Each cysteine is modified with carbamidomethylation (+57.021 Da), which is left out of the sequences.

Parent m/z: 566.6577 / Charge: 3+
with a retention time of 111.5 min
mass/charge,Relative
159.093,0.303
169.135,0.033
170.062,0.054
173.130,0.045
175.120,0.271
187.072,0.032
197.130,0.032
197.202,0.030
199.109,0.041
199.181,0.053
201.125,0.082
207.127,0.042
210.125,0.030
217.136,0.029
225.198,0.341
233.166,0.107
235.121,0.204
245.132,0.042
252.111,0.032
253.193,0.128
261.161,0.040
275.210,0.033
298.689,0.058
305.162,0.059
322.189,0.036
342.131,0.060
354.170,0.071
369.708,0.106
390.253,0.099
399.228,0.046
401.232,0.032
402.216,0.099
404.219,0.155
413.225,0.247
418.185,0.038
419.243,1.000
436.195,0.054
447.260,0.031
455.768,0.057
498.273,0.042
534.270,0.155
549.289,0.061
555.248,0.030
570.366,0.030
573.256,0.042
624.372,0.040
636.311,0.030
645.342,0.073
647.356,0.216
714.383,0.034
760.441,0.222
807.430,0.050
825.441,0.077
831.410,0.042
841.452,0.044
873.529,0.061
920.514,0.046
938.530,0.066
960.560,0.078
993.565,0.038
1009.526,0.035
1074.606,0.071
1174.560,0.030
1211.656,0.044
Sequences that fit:
#1 (+26)-ILHPHNSLLLDPFR: 0.90
Modified residues: an acetaldehyde adduct on the N-terminus
Share of listed intensity explained: 73%
Bond coverage: 12 of 13
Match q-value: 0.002
Measured neutral mass: 1696.951 Da
Order not shown by the fragments: I1-L2
Fragment matches:
  173.130 internal SL-28
  175.120 y1
  201.125 internal SL
  207.127 internal HP-28
  210.125 y3(2+)
  217.136 internal PF-28
  225.198 a2
  235.121 internal HP
  245.132 internal PF
  252.111 internal HN
  253.193 b2
  305.162 y2-17
  322.189 y2
  369.708 b6(2+)
  390.253 b3
  401.232 y3-18
  402.216 y3-17
  404.219 b7-18(2+)
  413.225 b7(2+)
  419.243 y3
  436.195 internal PHNS
  534.270 y4
  624.372 b5
  647.356 y5
  714.383 y12-18(2+)
  760.441 y6
  807.430 b7-18
  825.441 b7
  873.529 y7
  920.514 b8-18
  938.530 b8
  960.560 y8
  1074.606 y9
  1211.656 y10

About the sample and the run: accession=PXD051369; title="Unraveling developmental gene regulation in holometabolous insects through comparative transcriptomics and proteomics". The sample is from Bombyx mori. Proteolytic enzyme: trypsin. Mass spectrometer Orbitrap Exploris 480, fragmentation HCD.